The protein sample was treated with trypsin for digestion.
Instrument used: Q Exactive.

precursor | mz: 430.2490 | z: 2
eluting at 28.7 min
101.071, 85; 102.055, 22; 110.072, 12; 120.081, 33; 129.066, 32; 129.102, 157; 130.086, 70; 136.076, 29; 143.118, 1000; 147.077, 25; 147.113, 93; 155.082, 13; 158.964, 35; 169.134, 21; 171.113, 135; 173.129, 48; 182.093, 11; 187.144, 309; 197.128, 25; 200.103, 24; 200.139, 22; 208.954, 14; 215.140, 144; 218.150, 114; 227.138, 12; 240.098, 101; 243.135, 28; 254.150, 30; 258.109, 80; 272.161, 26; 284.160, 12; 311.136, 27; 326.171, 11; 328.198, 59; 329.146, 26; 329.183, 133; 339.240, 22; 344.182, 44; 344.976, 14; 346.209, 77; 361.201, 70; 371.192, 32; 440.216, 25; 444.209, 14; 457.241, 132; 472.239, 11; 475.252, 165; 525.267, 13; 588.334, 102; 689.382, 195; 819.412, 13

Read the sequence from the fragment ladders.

The precursor's neutral mass is 858.483 Da, given m/z 430.2490 and charge 2+.

y-ion ladder, read starting at the C-terminus, from H2O plus a proton (19.018):
y1 147.113: +128.095 = K
y2 218.150: +71.037 = A
y3 346.209: +128.059 = Q
y4 475.252: +129.043 = E
y5 588.334: +113.082 = L/I
y6 689.382: +101.048 = T
Going from the last y ion to the whole peptide (MH+): 170.11 = maybe A + V, or G + L/I; order not shown

We read the b series from the N-terminus, starting from a proton (1.007):
b2 171.113: +170.106 = maybe A + V, or G + L/I; order not shown
b3 272.161: +101.048 = T

Combined: <170.106>TLEQAK. These steps give only the mass of each gap. Each L may be isoleucine.

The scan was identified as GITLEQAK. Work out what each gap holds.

170.106 Da is GI, whose residues add up to 170.106.
Peptide mass: 858.481 Da (calculated).

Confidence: 99%
Fragment annotation:
147.113: y1 +K
218.150: y2 +A
346.209: y3 +Q
475.252: y4 +E
588.334: y5 +L
689.382: y6 +T
171.113: b2 +GI
272.161: b3 +T
129.102: y1-H2O
130.086: y1-NH3
200.139: y2-H2O
328.198: y3-H2O
329.183: y3-NH3
457.241: y4-H2O
254.150: b3-H2O
143.118: a2
187.144: internal-IT-CO
197.128: internal-IT-H2O
200.103: internal-QA
215.140: internal-IT
240.098: internal-EQ-H2O
243.135: internal-LE
258.109: internal-EQ
311.136: internal-EQA-H2O
326.171: internal-TLE-H2O
329.146: internal-EQA
344.182: internal-TLE
371.192: internal-LEQ
472.239: internal-TLEQ
101.071: imm(Q)
102.055: imm(E)